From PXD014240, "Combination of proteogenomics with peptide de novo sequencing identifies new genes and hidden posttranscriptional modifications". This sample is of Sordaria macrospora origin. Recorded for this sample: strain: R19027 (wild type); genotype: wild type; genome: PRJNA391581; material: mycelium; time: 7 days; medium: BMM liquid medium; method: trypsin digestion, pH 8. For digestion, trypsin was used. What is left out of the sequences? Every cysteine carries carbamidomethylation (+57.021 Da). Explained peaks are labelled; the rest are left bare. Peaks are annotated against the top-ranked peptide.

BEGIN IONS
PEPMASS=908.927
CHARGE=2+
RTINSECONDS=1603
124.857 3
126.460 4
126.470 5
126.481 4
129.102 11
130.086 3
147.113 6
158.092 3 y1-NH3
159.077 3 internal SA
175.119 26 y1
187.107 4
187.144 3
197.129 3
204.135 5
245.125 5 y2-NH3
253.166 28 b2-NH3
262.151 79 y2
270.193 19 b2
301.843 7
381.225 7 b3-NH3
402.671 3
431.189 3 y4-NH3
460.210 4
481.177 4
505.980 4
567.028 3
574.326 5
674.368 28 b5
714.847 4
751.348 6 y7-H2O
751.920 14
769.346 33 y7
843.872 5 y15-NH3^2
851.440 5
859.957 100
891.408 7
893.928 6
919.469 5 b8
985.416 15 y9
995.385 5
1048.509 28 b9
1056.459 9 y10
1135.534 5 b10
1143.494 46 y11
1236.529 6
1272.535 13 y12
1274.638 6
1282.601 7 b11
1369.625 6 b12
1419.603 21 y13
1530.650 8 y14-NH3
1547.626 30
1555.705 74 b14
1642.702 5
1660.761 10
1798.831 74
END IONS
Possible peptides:
#1 LRQFESASESFSGESR (0.99)
Chemical formula: C76H117N23O29 | Calculated mass: 1815.8388 Da | Backbone bonds with an ion: 13 of 15 | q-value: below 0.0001 | Precursor neutral mass: 1815.839 Da | Residues the ladder does not order: L1-R2, G13-E14